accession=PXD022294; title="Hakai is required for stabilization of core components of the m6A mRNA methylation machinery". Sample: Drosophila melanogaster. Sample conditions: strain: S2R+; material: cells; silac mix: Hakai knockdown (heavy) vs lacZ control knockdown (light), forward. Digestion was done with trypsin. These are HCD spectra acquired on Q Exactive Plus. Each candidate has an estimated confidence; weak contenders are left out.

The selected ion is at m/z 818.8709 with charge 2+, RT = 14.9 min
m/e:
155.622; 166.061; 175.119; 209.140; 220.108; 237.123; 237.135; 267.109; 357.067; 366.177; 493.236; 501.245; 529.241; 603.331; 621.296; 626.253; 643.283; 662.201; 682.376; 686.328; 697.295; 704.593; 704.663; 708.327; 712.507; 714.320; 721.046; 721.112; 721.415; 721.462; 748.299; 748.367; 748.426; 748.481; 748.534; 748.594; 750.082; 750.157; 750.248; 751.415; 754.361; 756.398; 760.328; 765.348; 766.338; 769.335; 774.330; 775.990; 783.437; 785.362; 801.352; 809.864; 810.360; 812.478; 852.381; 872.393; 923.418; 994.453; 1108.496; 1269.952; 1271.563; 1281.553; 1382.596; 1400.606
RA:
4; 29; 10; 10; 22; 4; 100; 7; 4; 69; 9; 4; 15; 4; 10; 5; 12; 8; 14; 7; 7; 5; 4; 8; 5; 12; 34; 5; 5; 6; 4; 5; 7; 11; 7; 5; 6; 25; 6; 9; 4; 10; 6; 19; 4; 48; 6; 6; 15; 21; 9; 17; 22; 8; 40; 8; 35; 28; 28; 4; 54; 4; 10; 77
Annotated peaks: 175.119 (y_1); 209.140 (a_2); 237.135 (b_2); 267.109 (internal HE); 366.177 (b_3); 493.236 (y_5); 501.245 (a_4); 529.241 (b_4); 621.296 (y_7); 626.253 (b_5-NH3); 643.283 (b_5); 686.328 (a_6); 697.295 (b_6-NH3); 708.327 (y_8); 714.320 (b_6); 760.328 (y_16-H2O++); 765.348 (y_9); 769.335 (y_16++); 785.362 (b_7); 809.864 (precursor-H2O++); 810.360 (precursor-NH3++); 852.381 (y_10); 872.393 (b_8); 923.418 (y_11); 994.453 (y_12); 1108.496 (y_13); 1271.563 (y_14); 1382.596 (y_15-H2O); 1400.606 (y_15)
ID: VHEYNAASGSGASGSSR
Match confidence: very high, 99%
Modifications: none | Chemical formula: C65H101N23O27 | Calculated mass: 1635.7237 Da | Protein match: E2 ubiquitin-conjugating enzyme (morgue, Q9Y165) | Protein positions: 212-228 | Organism: Drosophila melanogaster | Observed mass: 1635.727 Da